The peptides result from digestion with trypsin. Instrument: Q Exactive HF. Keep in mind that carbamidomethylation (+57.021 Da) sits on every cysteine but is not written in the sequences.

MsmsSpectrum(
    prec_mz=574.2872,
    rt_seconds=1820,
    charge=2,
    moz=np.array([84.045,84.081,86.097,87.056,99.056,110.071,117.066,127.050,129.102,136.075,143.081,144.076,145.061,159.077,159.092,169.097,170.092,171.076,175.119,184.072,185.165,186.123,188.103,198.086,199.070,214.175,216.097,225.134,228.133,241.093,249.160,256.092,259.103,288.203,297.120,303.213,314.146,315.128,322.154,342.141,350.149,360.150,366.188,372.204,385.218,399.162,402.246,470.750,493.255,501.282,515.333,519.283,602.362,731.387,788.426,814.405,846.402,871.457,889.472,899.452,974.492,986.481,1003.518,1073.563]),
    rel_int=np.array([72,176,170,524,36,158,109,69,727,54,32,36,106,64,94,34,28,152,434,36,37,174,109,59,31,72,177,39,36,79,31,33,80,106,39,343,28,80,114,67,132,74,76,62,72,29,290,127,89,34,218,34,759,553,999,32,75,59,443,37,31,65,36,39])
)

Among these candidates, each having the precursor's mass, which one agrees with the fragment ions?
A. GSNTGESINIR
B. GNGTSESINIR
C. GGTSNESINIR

A, peptide GSNTGESINIR. Ion types: b and y; matched: 11 for A, 5 for B and 6 for C.

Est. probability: 99%
Peak identities: imm E-H2O (84.05), imm L/I (86.10), imm N (87.06), a2 (117.07), b2-H2O (127.05), b2 (145.06), internal-TG (159.08), y1 (175.12), internal-NT-CO (188.10), internal-NT-H2O (198.09), internal-NT (216.10), internal-IN (228.13), b3-H2O (241.09), b3 (259.10), y2 (288.20), b4-H2O (342.14), b4 (360.15), y3-NH3 (385.22), b5-H2O (399.16), y3 (402.25), y9-H2O 2+ (493.26), y4 (515.33), y5 (602.36), y7 (788.43), y8-H2O (871.46), y8 (889.47), y9-NH3 (986.48), y9 (1003.52)